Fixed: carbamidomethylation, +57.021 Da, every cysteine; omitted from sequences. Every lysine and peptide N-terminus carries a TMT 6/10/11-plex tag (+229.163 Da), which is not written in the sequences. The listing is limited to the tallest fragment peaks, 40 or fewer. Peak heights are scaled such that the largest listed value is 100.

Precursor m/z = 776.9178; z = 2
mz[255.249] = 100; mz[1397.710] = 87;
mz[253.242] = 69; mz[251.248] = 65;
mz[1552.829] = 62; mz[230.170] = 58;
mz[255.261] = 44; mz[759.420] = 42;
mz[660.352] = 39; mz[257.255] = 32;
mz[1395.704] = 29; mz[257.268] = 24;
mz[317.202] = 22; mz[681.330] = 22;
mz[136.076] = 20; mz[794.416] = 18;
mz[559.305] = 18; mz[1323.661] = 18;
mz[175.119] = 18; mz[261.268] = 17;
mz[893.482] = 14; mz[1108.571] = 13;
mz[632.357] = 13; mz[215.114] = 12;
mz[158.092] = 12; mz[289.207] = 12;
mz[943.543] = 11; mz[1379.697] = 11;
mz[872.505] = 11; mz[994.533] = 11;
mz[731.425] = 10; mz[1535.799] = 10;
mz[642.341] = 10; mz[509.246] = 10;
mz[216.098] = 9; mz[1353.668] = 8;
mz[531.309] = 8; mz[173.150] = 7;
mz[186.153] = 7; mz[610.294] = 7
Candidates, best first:
* SQNTVIATGGYGR - 99%
Chemical formula: C63[13C]4H110N19[15N]O22
Monoisotopic mass: 1551.8208 Da
Intensity explained: 48%
Bonds covered: 9 of 12
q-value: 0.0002
Observed mass: 1551.821 Da
Fragment ions: {"imm(Y)": 136.08, "y1-NH3": 158.09, "y1": 175.12, "y2-NH3": 215.11, "int. TGG": 216.10, "tag ion": 230.17, "a1": 289.21, "b1": 317.20, "y5": 509.25, "a3": 531.31, "b3": 559.31, "y6": 610.29, "a4": 632.36, "b4-H2O": 642.34, "b4": 660.35, "y7": 681.33, "a5": 731.43, "b5": 759.42, "y8": 794.42, "b6": 872.51, "y9": 893.48, "b7": 943.54, "y10": 994.53, "y11": 1108.57, "p": 1552.83}

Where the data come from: The sample derives from Cyprinodon variegatus. Sample details: run type: fraction series; material: liver; sex: male; TMT mix: 5 ethinyl estradiol 100 ng/L pools and 5 solvent control (DMSO) pools; time: 7 days exposure. Digestion: trypsin. Instrument | LTQ Orbitrap Elite.